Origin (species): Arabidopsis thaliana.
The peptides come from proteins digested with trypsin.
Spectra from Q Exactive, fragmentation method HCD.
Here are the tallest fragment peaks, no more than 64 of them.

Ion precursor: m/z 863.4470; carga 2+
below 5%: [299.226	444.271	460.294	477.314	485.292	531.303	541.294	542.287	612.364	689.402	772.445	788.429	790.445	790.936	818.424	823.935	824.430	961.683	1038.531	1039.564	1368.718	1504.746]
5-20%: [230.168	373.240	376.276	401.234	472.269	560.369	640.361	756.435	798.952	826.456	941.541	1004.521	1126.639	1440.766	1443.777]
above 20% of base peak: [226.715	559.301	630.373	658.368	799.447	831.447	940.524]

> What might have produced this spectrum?
1. [TMT6plex]-GNASVPAM[Oxidation]EM[Oxidation]TK[TMT6plex] 99%

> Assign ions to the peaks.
[(230.168, "tag ion"), (373.240, "a2"), (376.276, "y1"), (401.234, "b2"), (444.271, "a3"), (460.294, "y2-NH3"), (472.269, "b3"), (531.303, "a4"), (541.294, "b4-H2O"), (559.301, "b4"), (630.373, "a5"), (640.361, "b5-H2O"), (658.368, "b5"), (689.402, "y4-CH4SO"), (826.456, "b7"), (831.447, "p-CH4SO++"), (1004.521, "y7-CH4SO"), (1038.531, "b9-CH4SO")]

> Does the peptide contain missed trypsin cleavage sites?
No missed sites.

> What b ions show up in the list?
b2, b3, b4, b5 and b7.

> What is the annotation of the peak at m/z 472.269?
The peak at m/z 472.269 is assigned to b3, which represents the first 3 residues (GNA), charge 1+.